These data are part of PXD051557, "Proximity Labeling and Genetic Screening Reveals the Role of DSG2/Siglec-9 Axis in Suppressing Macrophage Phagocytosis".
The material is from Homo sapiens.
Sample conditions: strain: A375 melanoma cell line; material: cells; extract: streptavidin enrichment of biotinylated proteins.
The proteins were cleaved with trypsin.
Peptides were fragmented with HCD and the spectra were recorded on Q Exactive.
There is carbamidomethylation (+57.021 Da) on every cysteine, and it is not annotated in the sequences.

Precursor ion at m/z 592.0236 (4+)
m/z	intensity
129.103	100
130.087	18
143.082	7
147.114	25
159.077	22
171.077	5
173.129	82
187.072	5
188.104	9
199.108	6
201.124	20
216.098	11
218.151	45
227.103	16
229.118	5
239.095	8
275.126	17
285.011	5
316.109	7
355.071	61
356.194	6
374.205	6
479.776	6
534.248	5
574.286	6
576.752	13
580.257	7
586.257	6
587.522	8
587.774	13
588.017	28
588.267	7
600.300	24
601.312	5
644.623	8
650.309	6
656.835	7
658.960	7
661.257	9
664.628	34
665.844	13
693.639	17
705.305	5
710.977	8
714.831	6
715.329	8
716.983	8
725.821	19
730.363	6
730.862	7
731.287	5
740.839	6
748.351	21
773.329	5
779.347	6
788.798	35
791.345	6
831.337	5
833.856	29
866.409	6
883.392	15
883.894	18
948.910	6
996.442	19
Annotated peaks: 147.114 = y1, 218.151 = y2, 748.351 = y7, 725.821 = y13^2, 833.856 = y15^2, 883.392 = y16^2, 996.442 = y18^2, 664.628 = y18^3, 693.639 = y19^3, 374.205 = b4, 600.300 = b6, 740.839 = b14^2, 644.623 = b18^3, 129.103 = y1-H2O, 130.087 = y1-NH3, 201.124 = y2-NH3, 199.108 = b2-NH3, 356.194 = b4-H2O, 587.522 = p-H2O^4, 587.774 = p-H2O^4+i, 883.894 = y16^2+i
Possible peptides:
1) KSASPEVSEGHENQHGQESEAK (0.90)
Theoretical neutral mass: 2364.0578 Da
Precursor mass error: +3.2 ppm
Order taken from the database: K1-A3, P5-E6, S8-E9, G10-Q14, G16-E18, S19-E20